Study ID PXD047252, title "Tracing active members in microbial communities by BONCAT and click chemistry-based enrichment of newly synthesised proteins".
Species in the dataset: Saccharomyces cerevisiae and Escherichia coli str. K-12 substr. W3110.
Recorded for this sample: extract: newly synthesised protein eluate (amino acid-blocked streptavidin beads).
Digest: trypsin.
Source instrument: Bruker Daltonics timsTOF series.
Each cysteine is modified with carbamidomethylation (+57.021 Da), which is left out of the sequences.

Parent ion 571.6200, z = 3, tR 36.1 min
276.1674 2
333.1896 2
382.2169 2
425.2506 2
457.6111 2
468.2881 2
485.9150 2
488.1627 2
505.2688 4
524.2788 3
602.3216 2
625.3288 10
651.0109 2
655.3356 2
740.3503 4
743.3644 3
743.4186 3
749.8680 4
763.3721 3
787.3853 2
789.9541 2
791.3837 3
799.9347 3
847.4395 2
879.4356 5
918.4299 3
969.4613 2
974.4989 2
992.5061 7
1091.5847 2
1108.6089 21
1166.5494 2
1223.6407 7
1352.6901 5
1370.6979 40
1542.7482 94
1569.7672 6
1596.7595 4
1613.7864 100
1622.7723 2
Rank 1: VAGDFDVLRDTFTTR [near certain, 99%]
Modified residues: none; Elemental formula: C75H117N21O25; Calculated monoisotopic mass: 1711.8529 Da; Intensity explained: 85%; Backbone bonds with an ion: 11 of 14; Source protein: Aminopeptidase N (pepN, P04825); Species: Escherichia coli; Measured neutral mass: 1711.838 Da; Residues the ladder does not order: L8-R9, F12-T13, T14-R15
Peak assignments: y2 (276.1674) | y8^2 (505.2688) | y4 (524.2788) | y5 (625.3288) | y6 (740.3503) | y12^2 (743.3644) | y13-NH3^2 (763.3721) | y7-NH3 (879.4356) | y8-NH3 (992.5061) | y9-NH3 (1091.5847) | y9 (1108.6089) | y10 (1223.6407) | y11-H2O (1352.6901) | y11 (1370.6979) | y13 (1542.7482) | y14-NH3 (1596.7595) | y14 (1613.7864)